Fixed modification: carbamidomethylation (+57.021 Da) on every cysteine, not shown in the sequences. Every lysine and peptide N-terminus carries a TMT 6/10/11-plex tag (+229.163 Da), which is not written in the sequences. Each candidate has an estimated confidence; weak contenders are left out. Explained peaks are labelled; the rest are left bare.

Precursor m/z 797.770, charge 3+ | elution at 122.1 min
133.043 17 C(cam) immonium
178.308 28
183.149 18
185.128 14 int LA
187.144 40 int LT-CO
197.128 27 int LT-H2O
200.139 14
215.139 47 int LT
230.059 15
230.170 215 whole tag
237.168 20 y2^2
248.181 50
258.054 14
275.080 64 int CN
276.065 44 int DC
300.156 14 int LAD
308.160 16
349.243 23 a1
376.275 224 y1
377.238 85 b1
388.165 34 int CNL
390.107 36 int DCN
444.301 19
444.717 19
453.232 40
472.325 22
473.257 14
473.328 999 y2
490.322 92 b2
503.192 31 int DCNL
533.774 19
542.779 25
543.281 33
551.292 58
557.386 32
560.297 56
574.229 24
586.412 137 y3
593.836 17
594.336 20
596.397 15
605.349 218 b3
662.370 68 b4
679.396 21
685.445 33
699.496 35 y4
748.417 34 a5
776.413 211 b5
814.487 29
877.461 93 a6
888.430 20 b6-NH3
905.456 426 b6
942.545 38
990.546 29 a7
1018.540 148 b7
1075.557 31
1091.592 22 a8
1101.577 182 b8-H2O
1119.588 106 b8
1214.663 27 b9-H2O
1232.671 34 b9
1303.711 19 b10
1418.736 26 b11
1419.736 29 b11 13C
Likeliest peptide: FLDGNELTLADCNLLPK 99%
Monoisotopic mass: 2390.2921 Da | Share of listed intensity explained: 84% | Backbone bonds with an ion: 15 of 16 | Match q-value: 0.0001 | Source protein: Chloride intracellular channel protein 1 (Clic1, Q9Z1Q5) | Protein's organism: Mus musculus | Observed mass: 2390.288 Da | Order not shown by the fragments: C12-N13

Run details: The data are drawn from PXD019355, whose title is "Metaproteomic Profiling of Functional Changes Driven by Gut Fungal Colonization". Sample origin: Mus musculus. Protein cleavage by trypsin. MS/MS on Orbitrap Fusion Lumos, fragmentation by HCD.